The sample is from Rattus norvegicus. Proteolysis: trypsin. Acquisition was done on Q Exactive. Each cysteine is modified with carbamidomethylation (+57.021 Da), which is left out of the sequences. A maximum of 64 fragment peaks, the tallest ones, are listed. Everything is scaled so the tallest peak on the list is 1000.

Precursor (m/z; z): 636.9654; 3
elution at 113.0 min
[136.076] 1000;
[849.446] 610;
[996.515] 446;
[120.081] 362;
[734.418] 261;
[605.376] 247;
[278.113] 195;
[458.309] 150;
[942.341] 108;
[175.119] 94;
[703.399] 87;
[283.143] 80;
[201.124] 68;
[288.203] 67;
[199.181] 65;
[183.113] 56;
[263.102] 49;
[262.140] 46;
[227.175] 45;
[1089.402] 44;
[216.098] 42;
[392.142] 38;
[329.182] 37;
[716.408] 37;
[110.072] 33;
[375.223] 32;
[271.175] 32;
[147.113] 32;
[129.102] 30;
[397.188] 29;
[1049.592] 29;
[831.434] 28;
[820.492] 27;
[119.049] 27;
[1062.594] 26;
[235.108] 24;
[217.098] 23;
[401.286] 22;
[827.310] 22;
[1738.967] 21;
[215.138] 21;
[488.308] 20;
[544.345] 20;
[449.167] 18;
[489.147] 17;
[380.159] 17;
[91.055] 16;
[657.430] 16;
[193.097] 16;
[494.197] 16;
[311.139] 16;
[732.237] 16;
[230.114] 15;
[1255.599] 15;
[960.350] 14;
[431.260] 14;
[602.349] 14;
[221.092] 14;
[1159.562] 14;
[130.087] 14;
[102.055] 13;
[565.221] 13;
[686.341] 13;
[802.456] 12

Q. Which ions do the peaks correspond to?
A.
- 147.113: y1
- 262.140: y2
- 375.223: y3
- 488.308: y4
- 602.349: y5
- 703.399: y6
- 960.350: b8
- 129.102: y1-H2O
- 130.087: y1-NH3
- 565.221: b5-H2O
- 827.310: b7-H2O
- 942.341: b8-H2O
- 1089.402: b9-H2O
- 102.055: a1
- 201.124: a2
- 110.072: imm. H
- 120.081: imm. F

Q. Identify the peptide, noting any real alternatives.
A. EVGCHFDDFVTNLIDK
Reliability: confident
Probably co-isolated: GGYFDEFGIIR, 2+, precursor 637.31. Ions: y1 175.119, b3 278.113, y2 288.203, y3 401.286, y4 458.309, y5 605.376, y6 734.418, y7 849.446, y8 996.515